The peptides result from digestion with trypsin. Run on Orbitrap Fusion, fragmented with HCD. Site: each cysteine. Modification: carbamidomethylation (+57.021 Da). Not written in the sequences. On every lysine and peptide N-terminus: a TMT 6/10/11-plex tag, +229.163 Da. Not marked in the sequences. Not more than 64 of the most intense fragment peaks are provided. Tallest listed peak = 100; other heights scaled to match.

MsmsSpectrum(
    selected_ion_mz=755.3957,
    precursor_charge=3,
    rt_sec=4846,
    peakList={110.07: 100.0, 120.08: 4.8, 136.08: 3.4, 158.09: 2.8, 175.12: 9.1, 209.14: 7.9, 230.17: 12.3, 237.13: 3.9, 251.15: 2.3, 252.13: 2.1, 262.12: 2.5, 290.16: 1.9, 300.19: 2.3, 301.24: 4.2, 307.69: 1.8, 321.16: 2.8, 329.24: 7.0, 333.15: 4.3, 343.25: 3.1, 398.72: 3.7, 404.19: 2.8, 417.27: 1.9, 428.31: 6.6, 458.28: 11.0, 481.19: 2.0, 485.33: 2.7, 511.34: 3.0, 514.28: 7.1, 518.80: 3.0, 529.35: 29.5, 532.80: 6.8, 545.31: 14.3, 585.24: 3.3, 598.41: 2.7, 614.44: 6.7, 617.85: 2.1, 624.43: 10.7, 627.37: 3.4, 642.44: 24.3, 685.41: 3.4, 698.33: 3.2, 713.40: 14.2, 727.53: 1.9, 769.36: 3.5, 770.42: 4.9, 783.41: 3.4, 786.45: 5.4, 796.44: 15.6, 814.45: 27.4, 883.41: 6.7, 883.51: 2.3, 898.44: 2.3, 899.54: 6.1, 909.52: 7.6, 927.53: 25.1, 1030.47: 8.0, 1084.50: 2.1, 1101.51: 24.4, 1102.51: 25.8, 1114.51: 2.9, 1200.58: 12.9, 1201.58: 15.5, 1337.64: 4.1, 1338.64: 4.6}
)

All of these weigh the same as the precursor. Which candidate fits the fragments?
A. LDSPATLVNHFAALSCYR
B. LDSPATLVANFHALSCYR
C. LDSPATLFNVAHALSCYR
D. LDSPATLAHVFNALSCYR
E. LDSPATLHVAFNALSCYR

Pick E, LDSPATLHVAFNALSCYR. Matched b and y ions: 11 for A, 11 for B, 11 for C, 14 for D and 17 for E.

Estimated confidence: 99%
Marked peaks:
  175.12 y1 +R
  585.24 y4 +SCY
  698.33 y5 +L
  769.36 y6 +A
  883.41 y7 +N
  1030.47 y8 +F
  1101.51 y9 +A
  1200.58 y10 +V
  1337.64 y11 +H
  343.25 b1 +L
  458.28 b2 +D
  545.31 b3 +S
  713.40 b5 +PA
  814.45 b6 +T
  927.53 b7 +L
  532.80 b8^2+ +H
  617.85 b10^2+ +VA
  158.09 y1-17
  321.16 y2-17
  481.19 y3-17
  796.44 b6-18
  909.52 b7-18
  685.41 a5
  786.45 a6
  899.54 a7
  209.14 int(HV-28)
  237.13 int(HV)
  251.15 int(LH)
  262.12 int(FN)
  333.15 int(AFN)
  404.19 int(AFNA)
  110.07 imm. H
  120.08 imm. F
  136.08 imm. Y
  230.17 intact tag
  1102.51 y9 13C
  1201.58 y10 13C
  1338.64 y11 13C